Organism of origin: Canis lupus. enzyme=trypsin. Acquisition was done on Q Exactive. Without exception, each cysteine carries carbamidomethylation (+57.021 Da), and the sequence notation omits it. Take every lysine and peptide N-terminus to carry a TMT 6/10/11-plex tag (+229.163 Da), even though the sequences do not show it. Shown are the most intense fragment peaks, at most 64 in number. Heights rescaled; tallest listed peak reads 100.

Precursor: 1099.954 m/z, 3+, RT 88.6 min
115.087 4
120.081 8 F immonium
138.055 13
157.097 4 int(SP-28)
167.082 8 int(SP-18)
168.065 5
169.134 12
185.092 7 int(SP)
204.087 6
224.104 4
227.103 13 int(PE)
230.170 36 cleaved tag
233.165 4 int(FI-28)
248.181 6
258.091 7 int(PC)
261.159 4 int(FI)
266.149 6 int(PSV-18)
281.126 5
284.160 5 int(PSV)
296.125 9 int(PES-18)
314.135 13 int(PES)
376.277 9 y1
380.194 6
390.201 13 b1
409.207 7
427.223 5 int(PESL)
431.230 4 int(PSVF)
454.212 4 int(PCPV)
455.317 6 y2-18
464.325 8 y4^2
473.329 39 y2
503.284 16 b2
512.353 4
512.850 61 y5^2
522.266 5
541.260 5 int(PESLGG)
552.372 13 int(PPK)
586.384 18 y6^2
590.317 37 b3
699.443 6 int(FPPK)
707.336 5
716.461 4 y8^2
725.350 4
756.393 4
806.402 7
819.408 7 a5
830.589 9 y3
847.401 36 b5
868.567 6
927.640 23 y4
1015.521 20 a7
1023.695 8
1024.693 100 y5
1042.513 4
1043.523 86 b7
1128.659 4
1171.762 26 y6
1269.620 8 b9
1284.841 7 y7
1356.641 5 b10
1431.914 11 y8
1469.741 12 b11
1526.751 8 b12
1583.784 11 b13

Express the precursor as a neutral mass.
Using (m/z − 1.00728) × 3, the mass is 3296.840 Da.

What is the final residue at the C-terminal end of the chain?
Lysine, written K.

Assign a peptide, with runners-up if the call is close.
{"CISPCPVPESLGGPSVFIFPPKPK": "very strong"}